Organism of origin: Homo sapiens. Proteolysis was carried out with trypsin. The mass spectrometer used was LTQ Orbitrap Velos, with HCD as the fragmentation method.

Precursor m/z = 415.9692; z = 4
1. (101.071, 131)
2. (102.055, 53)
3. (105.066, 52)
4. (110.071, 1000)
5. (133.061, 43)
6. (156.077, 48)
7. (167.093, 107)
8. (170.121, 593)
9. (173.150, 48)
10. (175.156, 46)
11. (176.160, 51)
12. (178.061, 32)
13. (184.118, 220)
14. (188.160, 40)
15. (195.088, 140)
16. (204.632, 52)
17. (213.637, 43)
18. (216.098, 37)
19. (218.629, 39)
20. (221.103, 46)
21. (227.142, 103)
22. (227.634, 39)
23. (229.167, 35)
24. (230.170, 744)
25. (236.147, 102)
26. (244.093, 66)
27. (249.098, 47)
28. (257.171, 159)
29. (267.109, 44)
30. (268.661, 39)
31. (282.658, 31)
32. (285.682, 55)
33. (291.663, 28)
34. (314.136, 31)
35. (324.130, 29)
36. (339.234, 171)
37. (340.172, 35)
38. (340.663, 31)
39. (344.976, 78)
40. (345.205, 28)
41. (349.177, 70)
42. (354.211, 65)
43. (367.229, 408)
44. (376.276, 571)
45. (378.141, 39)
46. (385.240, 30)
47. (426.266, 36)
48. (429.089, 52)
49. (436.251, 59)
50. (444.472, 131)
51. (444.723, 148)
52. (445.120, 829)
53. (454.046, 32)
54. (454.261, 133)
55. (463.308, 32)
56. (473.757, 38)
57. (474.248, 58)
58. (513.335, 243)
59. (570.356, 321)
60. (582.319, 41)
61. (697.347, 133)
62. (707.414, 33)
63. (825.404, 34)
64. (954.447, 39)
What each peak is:
* 376.276 = y_1
* 513.335 = y_2
* 257.171 = y_2^2
* 570.356 = y_3
* 285.682 = y_3^2
* 707.414 = y_4
* 354.211 = y_4^2
* 367.229 = b_1
* 184.118 = b_1^2
* 454.261 = b_2
* 227.634 = b_2^2
* 582.319 = b_3
* 291.663 = b_3^2
* 697.347 = b_4
* 349.177 = b_4^2
* 825.404 = b_5
* 954.447 = b_6
* 473.757 = y_6-18^2
* 474.248 = y_6-17^2
* 436.251 = b_2-18
* 218.629 = b_2-18^2
* 282.658 = b_3-18^2
* 340.172 = b_4-18^2
* 340.663 = b_4-17^2
* 339.234 = a_1
* 426.266 = a_2
* 167.093 = internal HG-28
* 195.088 = internal HG
* 216.098 = internal SQ
* 244.093 = internal QD
* 249.098 = internal EH-18
* 267.109 = internal EH
* 324.130 = internal EHG
* 101.071 = imm Q
* 102.055 = imm E
* 110.071 = imm H
* 230.170 = cleaved tag
Candidate peptides:
- [TMT6plex]-HSQDQEHGHK[TMT6plex]	99%
Molecular formula: C64[13C]8H111N21[15N]2O22
Calculated mass: 1659.8483 Da
Precursor mass error: -0.4 ppm
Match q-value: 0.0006
Source protein: Semenogelin-2 (SEMG2, Q02383)
Residues: 333-342
Species: Homo sapiens
Neutral mass: 1659.848 Da
Order not fixed by the main ion series: none